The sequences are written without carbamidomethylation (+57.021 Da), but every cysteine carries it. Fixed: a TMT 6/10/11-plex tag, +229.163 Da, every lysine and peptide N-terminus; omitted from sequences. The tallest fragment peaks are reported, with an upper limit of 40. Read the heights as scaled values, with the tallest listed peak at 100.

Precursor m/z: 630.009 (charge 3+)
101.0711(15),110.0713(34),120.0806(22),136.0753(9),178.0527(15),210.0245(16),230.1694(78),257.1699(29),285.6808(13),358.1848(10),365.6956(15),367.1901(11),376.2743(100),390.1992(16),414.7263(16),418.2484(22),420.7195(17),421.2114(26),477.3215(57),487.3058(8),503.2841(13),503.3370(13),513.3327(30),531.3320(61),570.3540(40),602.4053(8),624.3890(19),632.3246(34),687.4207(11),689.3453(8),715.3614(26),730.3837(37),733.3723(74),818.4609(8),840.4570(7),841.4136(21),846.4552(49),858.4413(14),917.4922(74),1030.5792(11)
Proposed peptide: CLETLAIQCGHK
Match probability: 99%
Close rivals: none close
Matched intensity: 70%; Cleavages seen: 11 of 11; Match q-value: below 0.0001; Neutral mass: 1887.005 Da; Order not fixed by the main ion series: none
Labelled peaks: y1 (376.2743), y2 (513.3327), y2^2+ (257.1699), y3 (570.3540), y3^2+ (285.6808), y4 (730.3837), y4^2+ (365.6956), y5 (858.4413), b1 (390.1992), b2 (503.2841), b3 (632.3246), b4 (733.3723), b5 (846.4552), b6 (917.4922), b7 (1030.5792), y5-NH3 (841.4136), y5-NH3^2+ (421.2114), b4-H2O (715.3614), a5 (818.4609), Q immonium (101.0711), H immonium (110.0713), intact tag (230.1694)

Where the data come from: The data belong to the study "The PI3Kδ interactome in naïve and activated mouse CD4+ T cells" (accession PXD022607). Sample origin: Mus musculus. Experimental condition: material: CD4+ T cell blasts; extract: streptavidin affinity purification; mixed: p110δ-AviTag vs control pull-down, unstimulated vs TCR-stimulated. The peptides result from digestion with trypsin. MS/MS on Q Exactive Plus, fragmentation by HCD.